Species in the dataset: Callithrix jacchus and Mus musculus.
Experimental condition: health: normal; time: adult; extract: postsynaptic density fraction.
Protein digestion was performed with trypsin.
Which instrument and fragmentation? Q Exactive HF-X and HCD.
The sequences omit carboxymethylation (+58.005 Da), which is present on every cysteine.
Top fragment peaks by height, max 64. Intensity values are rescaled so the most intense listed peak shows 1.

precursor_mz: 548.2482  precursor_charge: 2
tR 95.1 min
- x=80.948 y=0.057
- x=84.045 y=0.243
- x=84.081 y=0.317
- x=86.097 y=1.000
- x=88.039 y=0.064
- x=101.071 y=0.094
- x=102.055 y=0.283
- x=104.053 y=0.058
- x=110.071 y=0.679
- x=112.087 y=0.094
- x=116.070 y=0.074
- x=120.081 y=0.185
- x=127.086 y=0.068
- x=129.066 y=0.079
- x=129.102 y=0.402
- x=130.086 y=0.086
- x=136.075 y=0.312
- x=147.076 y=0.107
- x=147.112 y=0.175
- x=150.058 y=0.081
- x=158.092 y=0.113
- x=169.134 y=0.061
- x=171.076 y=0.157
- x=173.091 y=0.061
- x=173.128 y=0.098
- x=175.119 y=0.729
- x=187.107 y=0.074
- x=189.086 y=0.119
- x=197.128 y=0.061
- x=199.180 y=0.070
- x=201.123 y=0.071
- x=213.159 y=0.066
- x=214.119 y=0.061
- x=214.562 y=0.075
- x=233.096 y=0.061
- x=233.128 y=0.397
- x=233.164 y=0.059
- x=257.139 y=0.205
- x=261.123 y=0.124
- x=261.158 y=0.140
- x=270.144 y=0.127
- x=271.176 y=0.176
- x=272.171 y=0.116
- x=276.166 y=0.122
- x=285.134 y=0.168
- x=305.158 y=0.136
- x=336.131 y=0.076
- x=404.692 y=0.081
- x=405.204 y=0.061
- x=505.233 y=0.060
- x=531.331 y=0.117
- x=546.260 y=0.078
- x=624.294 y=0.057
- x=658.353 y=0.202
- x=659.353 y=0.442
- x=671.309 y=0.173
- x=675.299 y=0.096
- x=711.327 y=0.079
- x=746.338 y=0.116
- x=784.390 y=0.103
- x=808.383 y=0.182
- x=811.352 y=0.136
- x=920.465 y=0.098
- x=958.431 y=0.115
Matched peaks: 175.12 y1, 110.07 imm. H, 102.06 imm. E, 84.05 imm. E-H2O, 257.14 a2, 120.08 imm. F, 285.13 b2, 811.35 y7, 276.17 y2, 958.43 y8, 158.09 y1-NH3, 112.09 imm. R-NH3, 88.04 imm. D, 405.20 y3
Candidates, best first:
- HFFSGDETR, 99%
Modifications: none; Molecular formula: C48H66N14O16; Mass error: +3.4 ppm; Share of listed intensity explained: 31%; Observed mass: 1094.482 Da; Stretches of unproven order: F3-D6